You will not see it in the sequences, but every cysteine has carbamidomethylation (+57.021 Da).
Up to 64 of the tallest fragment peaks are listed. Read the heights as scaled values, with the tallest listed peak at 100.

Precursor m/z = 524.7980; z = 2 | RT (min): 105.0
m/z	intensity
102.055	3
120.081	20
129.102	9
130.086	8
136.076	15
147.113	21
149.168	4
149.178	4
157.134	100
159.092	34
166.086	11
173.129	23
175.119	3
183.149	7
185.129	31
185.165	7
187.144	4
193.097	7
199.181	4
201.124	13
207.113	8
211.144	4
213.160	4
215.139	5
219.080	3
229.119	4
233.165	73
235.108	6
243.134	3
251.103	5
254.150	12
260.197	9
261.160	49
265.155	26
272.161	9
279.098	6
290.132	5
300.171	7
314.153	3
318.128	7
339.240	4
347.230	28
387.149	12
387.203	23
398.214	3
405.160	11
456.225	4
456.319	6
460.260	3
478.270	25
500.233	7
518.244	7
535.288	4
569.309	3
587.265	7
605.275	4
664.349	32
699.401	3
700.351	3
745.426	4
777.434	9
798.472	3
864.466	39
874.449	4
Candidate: ALSLWMSIK, low, 50%; else ALSIWMSIK, low, 50%
Mass alone cannot separate the I and L versions.
Identified fragments for the leading candidate: a2+ 157.134, y7+ 864.466, immonium W 159.092, y5+ 664.349, b2+ 185.129, y3+ 347.230, y4+ 478.270, internal LS-CO 173.129, internal SLW 387.203, y1+ 147.113, internal LS 201.124, internal WMS-H2O 387.149, b3-H2O+ 254.150, internal WMS 405.160, y2+ 260.197, b3+ 272.161, y1-H2O+ 129.102, y6+ 777.434, y1-NH3+ 130.086, internal LW 300.171, internal WM 318.128, internal SLWM 518.244, internal WM-CO 290.132, internal MS 219.080, y4-H2O+ 460.260

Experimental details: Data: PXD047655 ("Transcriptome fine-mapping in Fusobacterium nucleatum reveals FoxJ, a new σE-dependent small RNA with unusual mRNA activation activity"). The specimen is from Fusobacterium nucleatum subsp. nucleatum ATCC 23726. Experimental condition: strain: ATCC 23726; material: cells; genome: NZ_CP028109.1. Proteins were proteolysed with trypsin. Peptides were fragmented with HCD and the spectra were recorded on Orbitrap Fusion.